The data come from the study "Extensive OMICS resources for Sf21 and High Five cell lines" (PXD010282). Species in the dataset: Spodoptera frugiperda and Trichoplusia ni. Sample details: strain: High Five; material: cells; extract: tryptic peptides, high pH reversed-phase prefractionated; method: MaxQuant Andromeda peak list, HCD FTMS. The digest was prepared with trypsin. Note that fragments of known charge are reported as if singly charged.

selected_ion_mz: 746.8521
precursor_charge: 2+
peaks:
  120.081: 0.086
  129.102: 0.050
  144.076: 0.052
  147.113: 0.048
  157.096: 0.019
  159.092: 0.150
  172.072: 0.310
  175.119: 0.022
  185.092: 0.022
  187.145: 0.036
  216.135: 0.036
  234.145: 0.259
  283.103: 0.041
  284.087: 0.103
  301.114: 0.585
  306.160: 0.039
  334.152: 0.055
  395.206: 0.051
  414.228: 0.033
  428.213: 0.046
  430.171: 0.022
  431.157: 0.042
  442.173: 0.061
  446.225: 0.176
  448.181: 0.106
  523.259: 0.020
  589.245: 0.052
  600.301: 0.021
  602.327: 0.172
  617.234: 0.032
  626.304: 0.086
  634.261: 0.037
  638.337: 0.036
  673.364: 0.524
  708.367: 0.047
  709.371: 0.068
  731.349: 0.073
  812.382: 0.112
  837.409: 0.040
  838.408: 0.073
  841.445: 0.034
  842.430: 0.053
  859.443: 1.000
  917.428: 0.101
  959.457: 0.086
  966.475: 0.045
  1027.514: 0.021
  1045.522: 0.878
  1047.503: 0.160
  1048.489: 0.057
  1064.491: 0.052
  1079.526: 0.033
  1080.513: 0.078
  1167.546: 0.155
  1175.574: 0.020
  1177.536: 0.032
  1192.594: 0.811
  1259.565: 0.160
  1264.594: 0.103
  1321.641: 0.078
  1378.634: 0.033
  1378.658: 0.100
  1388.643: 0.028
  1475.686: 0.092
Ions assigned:
859.443	y7
1045.522	y8
1192.594	y9
301.114	b3
673.364	y6
172.072	b2
234.145	y2
446.225	y4
602.327	y5
1259.565	b10
159.092	immonium W
448.181	b4
284.087	b3-NH3
1378.658	y11
120.081	immonium F
1321.641	y10
144.076	a2
129.102	y1-H2O
147.113	y1
428.213	y4-H2O
431.157	b4-NH3
283.103	b3-H2O
634.261	b5
216.135	y2-H2O
414.228	int. WAR
617.234	b5-NH3
430.171	b4-H2O
1027.514	y8-H2O
600.301	int. WWAR
523.259	y8^2+
1175.574	y9-NH3
Suggested sequence: NGEFWWARPDSK (prob. 99%)
Modifications: none; Monoisotopic mass: 1491.6895 Da; Precursor error: +0.1 ppm; Intensity explained: 75%; Backbone bonds with an ion: 10 of 11; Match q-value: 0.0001; Order not shown by the fragments: P9-D10